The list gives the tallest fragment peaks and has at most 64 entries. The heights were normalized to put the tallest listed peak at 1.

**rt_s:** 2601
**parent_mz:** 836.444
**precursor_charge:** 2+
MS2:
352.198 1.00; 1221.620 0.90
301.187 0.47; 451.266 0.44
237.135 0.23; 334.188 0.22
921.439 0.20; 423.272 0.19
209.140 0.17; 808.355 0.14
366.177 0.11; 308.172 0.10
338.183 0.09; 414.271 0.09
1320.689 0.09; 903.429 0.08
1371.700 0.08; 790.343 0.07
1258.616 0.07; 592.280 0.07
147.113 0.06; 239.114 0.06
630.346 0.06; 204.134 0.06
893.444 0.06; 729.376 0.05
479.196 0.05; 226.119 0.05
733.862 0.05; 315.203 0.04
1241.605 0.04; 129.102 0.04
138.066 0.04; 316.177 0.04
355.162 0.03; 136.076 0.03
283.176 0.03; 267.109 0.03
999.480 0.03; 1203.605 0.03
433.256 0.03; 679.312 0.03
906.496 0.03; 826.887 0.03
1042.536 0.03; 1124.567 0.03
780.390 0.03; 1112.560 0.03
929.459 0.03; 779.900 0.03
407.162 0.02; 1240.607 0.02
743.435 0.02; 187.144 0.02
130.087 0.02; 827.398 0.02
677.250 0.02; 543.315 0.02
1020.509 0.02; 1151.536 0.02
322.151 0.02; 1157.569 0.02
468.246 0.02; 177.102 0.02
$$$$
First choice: ITHVPSMYLSELPGK - 99%
Chemical formula: C76H122N18O22S; Monoisotopic mass: 1670.8702 Da; Bonds covered: 13 of 14; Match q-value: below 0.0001; Measured neutral mass: 1670.873 Da; Residues the ladder does not order: S6-M7
Labelled peaks:
* 147.113 = y1
* 204.134 = y2
* 301.187 = y3
* 414.271 = y4
* 543.315 = y5
* 630.346 = y6
* 743.435 = y7
* 906.496 = y8
* 1124.567 = y10
* 1221.620 = y11
* 1320.689 = y12
* 729.376 = y13(2+)
* 779.900 = y14(2+)
* 352.198 = b3
* 451.266 = b4
* 929.459 = b8
* 1042.536 = b9
* 1258.616 = b11
* 1371.700 = b12
* 129.102 = y1-H2O
* 130.087 = y1-NH3
* 283.176 = y3-H2O
* 1020.509 = y9-NH3
* 1203.605 = y11-H2O
* 334.188 = b3-H2O
* 433.256 = b4-H2O
* 1240.607 = b11-H2O
* 187.144 = a2
* 423.272 = a4
* 209.140 = internal-HV-CO
* 237.135 = internal-HV
* 239.114 = internal-TH
* 338.183 = internal-THV
* 479.196 = internal-PSMY
* 592.280 = internal-PSMYL
* 679.312 = internal-PSMYLS
* 136.076 = Imm-Y
* 780.390 = y14(2+)+i

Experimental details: Sample species: Photorhabdus laumondii. Proteins were digested with trypsin. Acquired on Q Exactive.